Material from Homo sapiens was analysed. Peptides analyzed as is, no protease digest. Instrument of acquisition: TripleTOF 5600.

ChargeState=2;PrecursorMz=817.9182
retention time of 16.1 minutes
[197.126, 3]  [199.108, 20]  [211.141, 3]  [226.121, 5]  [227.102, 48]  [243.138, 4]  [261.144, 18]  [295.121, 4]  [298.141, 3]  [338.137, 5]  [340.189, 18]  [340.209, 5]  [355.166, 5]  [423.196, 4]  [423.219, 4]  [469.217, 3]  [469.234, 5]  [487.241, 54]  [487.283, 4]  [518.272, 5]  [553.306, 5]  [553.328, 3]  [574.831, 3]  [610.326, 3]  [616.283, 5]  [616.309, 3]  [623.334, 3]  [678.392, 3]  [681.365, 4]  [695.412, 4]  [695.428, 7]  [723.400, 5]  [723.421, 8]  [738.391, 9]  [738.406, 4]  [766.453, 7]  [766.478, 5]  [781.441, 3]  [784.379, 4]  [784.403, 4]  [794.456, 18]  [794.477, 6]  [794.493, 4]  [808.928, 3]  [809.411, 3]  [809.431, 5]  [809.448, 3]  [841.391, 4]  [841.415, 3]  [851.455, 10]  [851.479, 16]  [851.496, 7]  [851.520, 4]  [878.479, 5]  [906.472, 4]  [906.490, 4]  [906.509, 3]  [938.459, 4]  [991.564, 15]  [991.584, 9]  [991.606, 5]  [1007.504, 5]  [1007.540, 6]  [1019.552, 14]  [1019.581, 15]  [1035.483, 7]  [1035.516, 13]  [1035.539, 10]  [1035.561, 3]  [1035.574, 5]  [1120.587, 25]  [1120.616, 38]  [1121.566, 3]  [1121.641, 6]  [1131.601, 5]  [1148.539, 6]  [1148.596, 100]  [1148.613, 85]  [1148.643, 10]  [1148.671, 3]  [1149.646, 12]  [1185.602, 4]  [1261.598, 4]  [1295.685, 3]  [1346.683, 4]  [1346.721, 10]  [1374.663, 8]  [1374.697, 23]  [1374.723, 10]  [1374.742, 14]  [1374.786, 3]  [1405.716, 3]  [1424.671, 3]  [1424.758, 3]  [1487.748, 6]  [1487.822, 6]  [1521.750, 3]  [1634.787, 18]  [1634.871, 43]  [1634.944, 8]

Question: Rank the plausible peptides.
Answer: LPEGRGLAGPAEPELE (high)

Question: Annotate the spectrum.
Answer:
ion	m/z
y2	261.144
y4	487.241
y5	616.283
y7	784.379
y8	841.391
y15	1521.750
b2	211.141
b3	340.189
b5	553.306
b6	610.326
b7	723.421
b8	794.456
b9	851.479
b11	1019.552
b12	1148.613
b13++	623.334
b14	1374.697
y2-H2O	243.138
y4-H2O	469.234
y10-H2O	1007.504
b12-NH3	1131.601
a8	766.453
a11	991.564
a12	1120.616
precursor-H2O++	808.928
precursor-NH3++	809.411
int(AGP)	226.121
int(PAE)	298.141
precursor-H2O++ isotope	809.431